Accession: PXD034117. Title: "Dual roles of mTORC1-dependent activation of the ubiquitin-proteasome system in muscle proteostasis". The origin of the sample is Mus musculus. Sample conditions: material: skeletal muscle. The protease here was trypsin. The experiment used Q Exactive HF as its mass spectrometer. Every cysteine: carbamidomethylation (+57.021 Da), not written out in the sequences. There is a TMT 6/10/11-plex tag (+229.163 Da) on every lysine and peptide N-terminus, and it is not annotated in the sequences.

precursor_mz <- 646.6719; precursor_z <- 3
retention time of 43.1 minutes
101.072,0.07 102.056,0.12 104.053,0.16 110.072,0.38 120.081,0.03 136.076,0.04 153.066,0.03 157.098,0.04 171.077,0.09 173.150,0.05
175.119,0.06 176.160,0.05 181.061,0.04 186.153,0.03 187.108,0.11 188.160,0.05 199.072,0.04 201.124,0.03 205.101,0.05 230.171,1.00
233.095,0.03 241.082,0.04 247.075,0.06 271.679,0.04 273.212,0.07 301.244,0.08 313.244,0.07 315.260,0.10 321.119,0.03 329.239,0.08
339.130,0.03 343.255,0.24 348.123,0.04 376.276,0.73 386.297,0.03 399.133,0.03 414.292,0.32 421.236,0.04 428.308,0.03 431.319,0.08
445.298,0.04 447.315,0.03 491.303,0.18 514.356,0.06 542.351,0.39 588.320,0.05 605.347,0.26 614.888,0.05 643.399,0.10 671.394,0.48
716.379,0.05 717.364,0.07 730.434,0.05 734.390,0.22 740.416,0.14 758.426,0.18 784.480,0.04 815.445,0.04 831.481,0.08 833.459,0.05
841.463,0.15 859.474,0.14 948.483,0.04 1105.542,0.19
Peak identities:
376.276	y(1)
491.303	y(2)
605.347	y(3)
734.390	y(4)
833.459	y(5)
948.483	y(6)
343.255	b(1)
414.292	b(2)
542.351	b(3)
671.394	b(4)
758.426	b(5)
859.474	b(6)
1105.542	b(8)
588.320	y(3)-NH3
716.379	y(4)-H2O
717.364	y(4)-NH3
815.445	y(5)-H2O
740.416	b(5)-H2O
841.463	b(6)-H2O
315.260	a(1)
386.297	a(2)
514.356	a(3)
643.399	a(4)
730.434	a(5)
831.481	a(6)
205.101	int TM-CO
233.095	int TM
247.075	int MD
348.123	int TMD
101.072	imm(Q)
102.056	imm(E)
104.053	imm(M)
230.171	cleaved tag
ID: LAQESTMDVENDK
Confidence in the match: 0.99
Chemical formula: C75[13C]8H138N18[15N]2O30S; Theoretical neutral mass: 1936.9818 Da; Precursor mass error: +6.2 ppm; Intensity explained: 76%; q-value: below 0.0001; Residues whose order the peaks leave open: none